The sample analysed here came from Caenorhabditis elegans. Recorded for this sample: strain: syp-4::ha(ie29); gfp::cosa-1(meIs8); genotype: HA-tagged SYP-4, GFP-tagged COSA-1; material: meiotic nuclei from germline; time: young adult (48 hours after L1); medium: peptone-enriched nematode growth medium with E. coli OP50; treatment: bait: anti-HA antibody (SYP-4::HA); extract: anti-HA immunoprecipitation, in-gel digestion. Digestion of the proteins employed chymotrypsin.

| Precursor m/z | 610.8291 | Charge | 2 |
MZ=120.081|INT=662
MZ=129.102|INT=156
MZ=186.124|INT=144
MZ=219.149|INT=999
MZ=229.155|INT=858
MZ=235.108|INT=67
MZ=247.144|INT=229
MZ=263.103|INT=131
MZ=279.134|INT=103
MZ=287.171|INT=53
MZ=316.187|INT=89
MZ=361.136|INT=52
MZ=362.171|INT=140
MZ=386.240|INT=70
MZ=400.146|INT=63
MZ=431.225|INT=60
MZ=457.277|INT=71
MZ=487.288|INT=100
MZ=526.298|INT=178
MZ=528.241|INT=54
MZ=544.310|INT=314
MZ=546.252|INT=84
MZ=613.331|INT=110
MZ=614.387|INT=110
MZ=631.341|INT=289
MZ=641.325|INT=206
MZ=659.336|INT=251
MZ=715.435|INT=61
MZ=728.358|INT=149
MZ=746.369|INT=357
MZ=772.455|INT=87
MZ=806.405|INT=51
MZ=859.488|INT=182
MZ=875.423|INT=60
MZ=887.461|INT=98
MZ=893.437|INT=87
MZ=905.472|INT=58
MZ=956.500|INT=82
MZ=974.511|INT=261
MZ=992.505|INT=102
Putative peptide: VFDSGTGKLSPL
P(correct): 0.99
Mods: none
Chemical formula: C55H89N13O18
Theoretical neutral mass: 1219.6449 Da
Mass error: -1.0 ppm
Backbone bonds with an ion: 7 of 11
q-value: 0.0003
Residues the ladder does not order: V1-F2, G7-L9, P11-L12
Assignments: imm(F) at 120.081; int(GK) at 186.124; a2 at 219.149; y2 at 229.155; int(FD-CO) at 235.108; b2 at 247.144; int(FD) at 263.103; int(TGK) at 287.171; y3 at 316.187; int(DSGT) at 361.136; b3 at 362.171; int(GKLS) at 386.240; y6 at 614.387; y7 at 715.435; y8 at 772.455; y9 at 859.488; b9-H2O at 887.461; b9 at 905.472; y10-H2O at 956.500; y10 at 974.511; b10 at 992.505